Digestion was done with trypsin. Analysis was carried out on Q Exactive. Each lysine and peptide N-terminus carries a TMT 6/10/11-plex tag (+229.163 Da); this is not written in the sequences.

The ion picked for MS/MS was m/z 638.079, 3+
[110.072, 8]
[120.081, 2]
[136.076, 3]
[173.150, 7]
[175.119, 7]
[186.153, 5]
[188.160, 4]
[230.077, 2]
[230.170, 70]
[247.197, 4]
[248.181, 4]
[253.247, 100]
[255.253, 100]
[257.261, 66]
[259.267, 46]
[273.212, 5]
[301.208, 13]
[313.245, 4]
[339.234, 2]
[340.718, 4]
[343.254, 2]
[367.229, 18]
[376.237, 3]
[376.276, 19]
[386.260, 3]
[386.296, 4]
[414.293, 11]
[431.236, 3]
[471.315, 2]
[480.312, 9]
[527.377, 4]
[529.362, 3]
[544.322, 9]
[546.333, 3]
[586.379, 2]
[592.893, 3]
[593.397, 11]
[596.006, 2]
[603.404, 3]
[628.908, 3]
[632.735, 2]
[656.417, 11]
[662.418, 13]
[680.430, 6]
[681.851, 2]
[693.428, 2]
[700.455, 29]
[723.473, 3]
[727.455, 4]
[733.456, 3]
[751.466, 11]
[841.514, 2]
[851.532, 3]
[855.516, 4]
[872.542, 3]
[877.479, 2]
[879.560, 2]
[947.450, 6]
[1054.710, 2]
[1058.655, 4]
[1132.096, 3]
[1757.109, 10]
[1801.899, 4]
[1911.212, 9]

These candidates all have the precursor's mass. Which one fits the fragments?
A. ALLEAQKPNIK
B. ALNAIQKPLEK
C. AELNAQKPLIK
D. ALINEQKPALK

Answer: A

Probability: 99%
Interpreted peaks: 230.17: intact tag | 700.46: y4+ | 376.28: y1+ | 301.21: b1+ | 656.42: b4+ | 414.29: b2+ | 593.40: y6++ | 273.21: a1+ | 855.52: b6+ | 727.46: b5+ | 386.30: a2+ | 527.38: b3+ | 603.40: y3+ | 529.36: y5++ | 628.91: y7++ | 693.43: y8++ | 586.38: y3-NH3+